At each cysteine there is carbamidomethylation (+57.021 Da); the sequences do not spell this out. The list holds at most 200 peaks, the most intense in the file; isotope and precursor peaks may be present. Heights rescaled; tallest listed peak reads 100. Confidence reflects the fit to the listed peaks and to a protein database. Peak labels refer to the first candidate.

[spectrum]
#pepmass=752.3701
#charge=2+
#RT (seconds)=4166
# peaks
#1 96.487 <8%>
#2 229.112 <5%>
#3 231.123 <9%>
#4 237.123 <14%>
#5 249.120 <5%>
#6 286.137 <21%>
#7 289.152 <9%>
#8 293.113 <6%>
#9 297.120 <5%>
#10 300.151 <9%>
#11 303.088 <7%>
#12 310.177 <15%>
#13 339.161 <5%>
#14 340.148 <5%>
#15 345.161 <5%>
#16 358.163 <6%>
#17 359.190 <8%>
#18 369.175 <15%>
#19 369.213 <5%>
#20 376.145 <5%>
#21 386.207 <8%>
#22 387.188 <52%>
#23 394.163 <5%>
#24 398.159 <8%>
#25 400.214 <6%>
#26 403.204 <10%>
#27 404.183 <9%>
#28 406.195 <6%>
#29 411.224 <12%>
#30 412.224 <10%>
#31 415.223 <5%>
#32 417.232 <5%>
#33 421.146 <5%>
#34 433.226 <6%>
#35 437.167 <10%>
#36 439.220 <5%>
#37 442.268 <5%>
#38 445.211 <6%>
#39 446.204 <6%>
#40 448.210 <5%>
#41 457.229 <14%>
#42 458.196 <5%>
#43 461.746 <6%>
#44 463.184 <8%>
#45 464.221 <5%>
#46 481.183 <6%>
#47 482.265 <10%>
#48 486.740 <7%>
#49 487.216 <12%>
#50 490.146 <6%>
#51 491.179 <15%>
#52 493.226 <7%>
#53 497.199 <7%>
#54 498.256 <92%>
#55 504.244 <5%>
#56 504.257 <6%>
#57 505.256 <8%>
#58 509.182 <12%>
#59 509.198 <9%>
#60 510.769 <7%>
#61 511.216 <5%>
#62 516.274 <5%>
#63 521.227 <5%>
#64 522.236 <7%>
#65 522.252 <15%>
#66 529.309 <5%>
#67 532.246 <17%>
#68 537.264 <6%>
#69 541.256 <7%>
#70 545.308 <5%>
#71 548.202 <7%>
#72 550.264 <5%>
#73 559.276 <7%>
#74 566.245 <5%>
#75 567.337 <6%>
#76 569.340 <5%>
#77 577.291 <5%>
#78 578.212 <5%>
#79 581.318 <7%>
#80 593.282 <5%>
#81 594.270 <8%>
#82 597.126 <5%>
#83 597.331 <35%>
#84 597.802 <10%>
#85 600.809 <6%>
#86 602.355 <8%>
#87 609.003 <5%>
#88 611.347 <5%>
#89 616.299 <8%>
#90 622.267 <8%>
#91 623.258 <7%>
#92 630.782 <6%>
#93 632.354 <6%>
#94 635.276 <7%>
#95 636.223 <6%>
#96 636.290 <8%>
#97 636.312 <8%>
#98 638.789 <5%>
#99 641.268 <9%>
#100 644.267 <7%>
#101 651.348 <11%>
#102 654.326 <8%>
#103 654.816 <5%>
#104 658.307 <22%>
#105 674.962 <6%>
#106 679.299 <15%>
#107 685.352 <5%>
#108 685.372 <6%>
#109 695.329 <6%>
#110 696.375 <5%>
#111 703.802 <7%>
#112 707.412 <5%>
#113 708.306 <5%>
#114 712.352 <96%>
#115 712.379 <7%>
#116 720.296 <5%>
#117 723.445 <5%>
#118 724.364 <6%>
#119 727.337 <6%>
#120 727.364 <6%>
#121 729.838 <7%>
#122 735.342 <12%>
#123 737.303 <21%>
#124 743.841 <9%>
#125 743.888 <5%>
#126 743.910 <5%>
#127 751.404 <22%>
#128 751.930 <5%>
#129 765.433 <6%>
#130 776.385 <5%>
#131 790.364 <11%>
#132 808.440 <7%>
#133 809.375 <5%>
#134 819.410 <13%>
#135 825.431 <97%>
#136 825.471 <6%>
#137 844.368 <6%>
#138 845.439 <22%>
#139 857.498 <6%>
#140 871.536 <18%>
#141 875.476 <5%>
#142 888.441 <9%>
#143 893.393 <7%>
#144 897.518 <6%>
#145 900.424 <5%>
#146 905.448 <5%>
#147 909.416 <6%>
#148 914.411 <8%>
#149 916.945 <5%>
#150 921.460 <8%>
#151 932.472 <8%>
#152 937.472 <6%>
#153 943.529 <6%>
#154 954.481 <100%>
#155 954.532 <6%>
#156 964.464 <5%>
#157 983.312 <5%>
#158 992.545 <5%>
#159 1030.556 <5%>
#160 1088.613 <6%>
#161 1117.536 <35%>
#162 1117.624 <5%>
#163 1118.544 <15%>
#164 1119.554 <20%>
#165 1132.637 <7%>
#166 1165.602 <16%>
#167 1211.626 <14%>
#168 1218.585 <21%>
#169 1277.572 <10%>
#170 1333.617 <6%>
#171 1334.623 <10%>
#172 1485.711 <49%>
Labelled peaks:
  286.137 b3
  293.113 int. YE
  310.177 y2
  340.148 int. EID-H2O
  358.163 int. EID
  359.190 a4
  369.175 b4-H2O
  387.188 b4
  394.163 int. TYE
  406.195 int. YEI
  411.224 y3
  415.223 int. IDVS
  498.256 y4
  521.227 int. YEID
  532.246 b5-H2O
  550.264 y9-H2O++
  559.276 y9++
  597.331 y5
  658.307 y11-H2O++
  679.299 b6
  695.329 y6-NH3
  712.352 y6
  743.841 prec-NH3++
  825.431 y7
  954.481 y8
  1117.536 y9
  1118.544 y9 M+1
  1119.554 y9 M+2
  1218.585 y10
  1333.617 y11
Likeliest peptide: GLDTYEIDVSTYK
Confidence: confident, 99%
Chemical formula: C67H102N14O25; Mass error: +7.7 ppm; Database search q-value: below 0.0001; Protein: Uncharacterized protein C1604.03c (SPBC1604.03c, O94369); Residues: 77-89
Probably co-isolated: LLDDNSVYTFSTK (2+), giving b4 457.229, y4 482.265, y7 845.439, y8 932.472

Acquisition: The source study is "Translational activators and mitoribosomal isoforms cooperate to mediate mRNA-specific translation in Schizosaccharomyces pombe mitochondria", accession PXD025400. Derived from Schizosaccharomyces pombe 927. Sample details: material: mitochondria; extract: anti-cMyc immunoprecipitate. Cleaved with trypsin. Recorded on timsTOF Pro.